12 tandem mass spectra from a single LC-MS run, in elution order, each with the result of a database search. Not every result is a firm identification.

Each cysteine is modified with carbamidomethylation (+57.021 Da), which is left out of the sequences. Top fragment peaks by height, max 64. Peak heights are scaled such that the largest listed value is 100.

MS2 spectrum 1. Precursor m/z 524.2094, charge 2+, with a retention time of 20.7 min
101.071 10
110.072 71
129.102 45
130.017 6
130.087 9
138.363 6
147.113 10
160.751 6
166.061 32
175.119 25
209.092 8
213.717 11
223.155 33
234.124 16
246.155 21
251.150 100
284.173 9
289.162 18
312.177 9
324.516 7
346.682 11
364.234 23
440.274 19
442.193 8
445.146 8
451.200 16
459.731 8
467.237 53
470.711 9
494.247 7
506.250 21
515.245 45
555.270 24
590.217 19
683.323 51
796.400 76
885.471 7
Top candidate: no confident match

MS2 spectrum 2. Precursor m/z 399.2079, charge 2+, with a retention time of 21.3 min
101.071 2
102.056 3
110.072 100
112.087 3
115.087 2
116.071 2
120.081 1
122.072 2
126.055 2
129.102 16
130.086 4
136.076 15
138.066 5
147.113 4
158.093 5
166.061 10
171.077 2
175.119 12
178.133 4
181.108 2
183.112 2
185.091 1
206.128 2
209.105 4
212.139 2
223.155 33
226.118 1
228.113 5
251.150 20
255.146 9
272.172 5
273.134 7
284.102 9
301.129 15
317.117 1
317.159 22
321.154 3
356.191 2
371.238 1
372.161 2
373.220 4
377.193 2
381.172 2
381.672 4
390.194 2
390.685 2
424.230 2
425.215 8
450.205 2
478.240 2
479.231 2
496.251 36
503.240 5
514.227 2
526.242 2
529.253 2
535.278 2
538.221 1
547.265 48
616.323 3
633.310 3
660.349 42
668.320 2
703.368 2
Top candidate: no confident match

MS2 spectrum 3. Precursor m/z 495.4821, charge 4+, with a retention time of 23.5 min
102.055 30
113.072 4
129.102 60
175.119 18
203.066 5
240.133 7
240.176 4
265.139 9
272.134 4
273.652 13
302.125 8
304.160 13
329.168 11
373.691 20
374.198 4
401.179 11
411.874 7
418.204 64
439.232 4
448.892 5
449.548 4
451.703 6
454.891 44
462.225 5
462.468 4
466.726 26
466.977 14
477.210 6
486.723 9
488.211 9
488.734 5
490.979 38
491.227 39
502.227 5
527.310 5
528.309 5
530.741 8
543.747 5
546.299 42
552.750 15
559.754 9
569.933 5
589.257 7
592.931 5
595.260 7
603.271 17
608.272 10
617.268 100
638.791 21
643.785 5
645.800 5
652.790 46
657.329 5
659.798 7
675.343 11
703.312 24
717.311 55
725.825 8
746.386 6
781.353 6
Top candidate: unknown

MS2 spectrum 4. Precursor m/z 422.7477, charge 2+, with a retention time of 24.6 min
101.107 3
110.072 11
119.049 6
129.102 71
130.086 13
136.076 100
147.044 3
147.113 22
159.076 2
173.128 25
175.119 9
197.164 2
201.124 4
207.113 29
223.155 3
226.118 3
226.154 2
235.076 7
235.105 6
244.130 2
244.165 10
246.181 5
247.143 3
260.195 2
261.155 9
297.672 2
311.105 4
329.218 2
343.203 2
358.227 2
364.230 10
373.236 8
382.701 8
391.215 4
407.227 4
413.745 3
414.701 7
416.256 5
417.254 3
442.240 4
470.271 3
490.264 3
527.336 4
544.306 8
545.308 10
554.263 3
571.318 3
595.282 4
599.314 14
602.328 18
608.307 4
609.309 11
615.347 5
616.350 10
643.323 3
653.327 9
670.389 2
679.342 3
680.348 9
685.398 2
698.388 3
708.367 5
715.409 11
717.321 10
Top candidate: unknown

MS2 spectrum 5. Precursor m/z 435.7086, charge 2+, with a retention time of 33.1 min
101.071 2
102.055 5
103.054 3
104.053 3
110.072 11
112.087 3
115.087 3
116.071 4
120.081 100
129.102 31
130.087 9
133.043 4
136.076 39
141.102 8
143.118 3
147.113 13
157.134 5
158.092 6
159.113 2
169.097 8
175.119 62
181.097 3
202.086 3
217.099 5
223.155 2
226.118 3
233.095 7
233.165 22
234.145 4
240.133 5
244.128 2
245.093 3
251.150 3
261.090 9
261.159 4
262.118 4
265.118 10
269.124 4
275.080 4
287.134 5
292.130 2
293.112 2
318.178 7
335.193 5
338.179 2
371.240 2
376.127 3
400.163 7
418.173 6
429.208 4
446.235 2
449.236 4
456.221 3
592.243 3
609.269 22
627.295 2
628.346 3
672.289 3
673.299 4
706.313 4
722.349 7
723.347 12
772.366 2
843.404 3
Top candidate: FNYQGNK
Assignment confidence: strong
Alternatives: none in contention
Monoisotopic mass: 869.4032 Da | Share of listed intensity explained: 44% | Taxon: Mus musculus
Annotation:
| m/z | ion |
|---|---|
| 120.081 | F immonium |
| 136.076 | Y immonium |
| 129.102 | y1-H2O |
| 147.113 | y1 |
| 723.347 | y6 |
| 130.087 | y1-NH3 |
| 318.178 | y3 |
| 706.313 | y6-NH3 |
| 261.159 | y2 |
| 262.118 | b2 |
| 429.208 | y4-NH3 |
| 245.093 | b2-NH3 |
| 592.243 | b5-H2O |
| 101.071 | Q immonium |
| 446.235 | y4 |
| 244.128 | y2-NH3 |

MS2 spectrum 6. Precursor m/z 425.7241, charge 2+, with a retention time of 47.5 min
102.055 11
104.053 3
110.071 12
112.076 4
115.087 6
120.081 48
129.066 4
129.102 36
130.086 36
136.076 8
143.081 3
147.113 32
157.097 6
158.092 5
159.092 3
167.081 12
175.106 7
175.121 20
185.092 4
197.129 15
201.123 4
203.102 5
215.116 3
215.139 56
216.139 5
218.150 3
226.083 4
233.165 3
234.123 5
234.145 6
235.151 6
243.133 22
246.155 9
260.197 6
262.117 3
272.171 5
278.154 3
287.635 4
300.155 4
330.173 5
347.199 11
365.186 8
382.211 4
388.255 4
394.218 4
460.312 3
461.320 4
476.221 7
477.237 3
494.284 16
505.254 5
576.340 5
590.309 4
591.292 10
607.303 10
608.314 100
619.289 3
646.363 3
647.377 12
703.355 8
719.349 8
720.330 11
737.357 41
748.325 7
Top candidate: LENFTAR
Assignment confidence: moderate
Alternatives: none in contention
Annotation:
| m/z | ion |
|---|---|
| 608.314 | y5 |
| 215.139 | a2 |
| 120.081 | F immonium |
| 737.357 | y6 |
| 243.133 | b2 |
| 175.121 | y1 |
| 102.055 | E immonium |
| 720.330 | y6-NH3 |
| 347.199 | y3 |
| 591.292 | y5-NH3 |
| 246.155 | y2 |
| 719.349 | y6-H2O |
| 158.092 | y1-NH3 |
| 234.123 | int(NF-CO) |
| 330.173 | y3-NH3 |
| 590.309 | y5-H2O |
| 262.117 | int(NF) |

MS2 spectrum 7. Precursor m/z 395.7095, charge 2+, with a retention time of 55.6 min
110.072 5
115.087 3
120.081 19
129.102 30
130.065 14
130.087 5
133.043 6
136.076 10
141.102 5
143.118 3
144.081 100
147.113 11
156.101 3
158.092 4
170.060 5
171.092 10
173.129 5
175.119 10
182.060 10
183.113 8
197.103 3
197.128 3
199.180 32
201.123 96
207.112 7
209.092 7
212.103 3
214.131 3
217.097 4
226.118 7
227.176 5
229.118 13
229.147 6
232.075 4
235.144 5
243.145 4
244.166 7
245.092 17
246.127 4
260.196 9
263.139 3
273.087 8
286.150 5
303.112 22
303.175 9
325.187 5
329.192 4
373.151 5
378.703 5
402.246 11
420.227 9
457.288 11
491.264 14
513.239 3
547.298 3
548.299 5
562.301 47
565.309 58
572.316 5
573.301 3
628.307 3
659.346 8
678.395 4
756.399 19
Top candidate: DLAACIK
Assignment confidence: strong
Alternatives: none in contention
Monoisotopic mass: 789.4055 Da | Share of listed intensity explained: 34% | Taxon: Mus musculus
Annotation:
| m/z | ion |
|---|---|
| 201.123 | a2 |
| 562.301 | y5 |
| 129.102 | y1-H2O |
| 303.112 | int(AAC) |
| 491.264 | y4 |
| 229.118 | b2 |
| 147.113 | y1 |
| 260.196 | y2 |
| 420.227 | y3 |
| 133.043 | C(cam) immonium |
| 130.087 | y1-NH3 |
Likely interfering peptide: LIYVAGR/2 at m/z 396.24, with y1 175.119, b2 227.176, y3 303.175, y4 402.246, y5 565.309, y6 678.395

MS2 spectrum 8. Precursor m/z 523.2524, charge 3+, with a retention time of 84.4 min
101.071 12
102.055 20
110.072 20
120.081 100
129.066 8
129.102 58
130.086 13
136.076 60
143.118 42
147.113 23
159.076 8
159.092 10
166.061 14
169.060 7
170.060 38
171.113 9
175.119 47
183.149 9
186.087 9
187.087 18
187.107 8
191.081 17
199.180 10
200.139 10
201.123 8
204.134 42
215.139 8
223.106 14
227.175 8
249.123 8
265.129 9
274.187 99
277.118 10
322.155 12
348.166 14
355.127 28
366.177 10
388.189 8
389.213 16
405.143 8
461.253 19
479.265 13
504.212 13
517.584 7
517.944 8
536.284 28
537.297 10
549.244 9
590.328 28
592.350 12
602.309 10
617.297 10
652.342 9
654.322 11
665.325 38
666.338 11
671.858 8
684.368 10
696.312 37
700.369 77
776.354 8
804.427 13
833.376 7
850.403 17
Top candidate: unidentified

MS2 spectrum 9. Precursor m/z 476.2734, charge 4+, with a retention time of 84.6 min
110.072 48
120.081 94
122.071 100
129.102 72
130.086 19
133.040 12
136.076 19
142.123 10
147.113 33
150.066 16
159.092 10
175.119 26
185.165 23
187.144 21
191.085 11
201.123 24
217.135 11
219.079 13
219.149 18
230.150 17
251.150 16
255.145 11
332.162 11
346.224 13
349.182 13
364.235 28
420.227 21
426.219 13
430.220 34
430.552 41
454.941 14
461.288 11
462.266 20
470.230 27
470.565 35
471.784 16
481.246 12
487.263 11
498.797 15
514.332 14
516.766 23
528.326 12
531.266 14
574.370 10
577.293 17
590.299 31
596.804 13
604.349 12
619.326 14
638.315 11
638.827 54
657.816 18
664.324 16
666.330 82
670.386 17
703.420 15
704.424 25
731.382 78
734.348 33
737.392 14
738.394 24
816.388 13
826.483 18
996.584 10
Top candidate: TKVTVLKGDILDAQCLK
Assignment confidence: strong
Alternatives: none in contention
Monoisotopic mass: 1901.0656 Da | Share of listed intensity explained: 15% | Taxon: Mus musculus
Annotation:
| m/z | ion |
|---|---|
| 129.102 | y1-H2O |
| 734.348 | y6 |
| 147.113 | y1 |
| 420.227 | y3 |
| 130.086 | y1-NH3 |
| 230.150 | b2 |
| 471.784 | b9²⁺ |
| 619.326 | y5 |
| 528.326 | b10²⁺ |

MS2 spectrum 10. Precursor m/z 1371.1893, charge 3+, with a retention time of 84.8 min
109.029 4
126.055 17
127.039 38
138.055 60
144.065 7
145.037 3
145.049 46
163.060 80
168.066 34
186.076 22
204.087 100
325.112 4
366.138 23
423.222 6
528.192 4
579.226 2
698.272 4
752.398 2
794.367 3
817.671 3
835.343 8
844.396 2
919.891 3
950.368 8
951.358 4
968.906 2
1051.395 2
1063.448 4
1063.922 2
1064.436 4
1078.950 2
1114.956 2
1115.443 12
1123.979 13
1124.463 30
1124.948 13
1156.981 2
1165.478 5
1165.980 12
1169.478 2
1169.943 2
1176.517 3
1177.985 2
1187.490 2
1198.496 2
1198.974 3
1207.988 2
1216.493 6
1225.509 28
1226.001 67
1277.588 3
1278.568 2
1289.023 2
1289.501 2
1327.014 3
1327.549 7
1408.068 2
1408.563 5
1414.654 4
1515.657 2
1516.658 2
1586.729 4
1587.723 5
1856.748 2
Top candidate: unidentified

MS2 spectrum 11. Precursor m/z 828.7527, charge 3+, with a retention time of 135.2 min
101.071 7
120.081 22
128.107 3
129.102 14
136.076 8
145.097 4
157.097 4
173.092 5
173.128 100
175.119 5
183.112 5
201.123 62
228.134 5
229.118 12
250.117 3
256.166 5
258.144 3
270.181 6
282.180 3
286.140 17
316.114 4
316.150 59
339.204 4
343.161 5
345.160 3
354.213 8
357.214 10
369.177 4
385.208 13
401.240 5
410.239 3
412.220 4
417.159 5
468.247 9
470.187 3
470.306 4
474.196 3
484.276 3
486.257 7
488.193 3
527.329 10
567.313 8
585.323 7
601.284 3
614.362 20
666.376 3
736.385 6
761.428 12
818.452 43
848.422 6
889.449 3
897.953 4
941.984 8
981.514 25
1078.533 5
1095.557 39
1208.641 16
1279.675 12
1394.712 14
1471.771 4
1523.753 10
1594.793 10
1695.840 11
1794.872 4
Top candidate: unidentified

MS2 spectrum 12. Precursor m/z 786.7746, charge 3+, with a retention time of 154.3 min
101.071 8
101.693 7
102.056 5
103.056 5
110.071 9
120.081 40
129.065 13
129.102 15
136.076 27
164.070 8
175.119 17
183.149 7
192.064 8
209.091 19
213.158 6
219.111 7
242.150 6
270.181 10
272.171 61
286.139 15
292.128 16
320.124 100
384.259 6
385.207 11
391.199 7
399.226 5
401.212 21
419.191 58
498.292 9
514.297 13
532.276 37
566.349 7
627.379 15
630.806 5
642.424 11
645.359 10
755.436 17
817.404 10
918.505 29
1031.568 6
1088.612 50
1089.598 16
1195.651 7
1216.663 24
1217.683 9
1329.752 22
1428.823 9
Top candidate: unknown

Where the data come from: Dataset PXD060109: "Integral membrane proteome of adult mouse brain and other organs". The origin of the sample is Mus musculus. Sample details: genotype: wild type; material: kidney; extract: integral membrane fraction (carbonate-extracted); time: adult. Proteolysis was carried out with trypsin.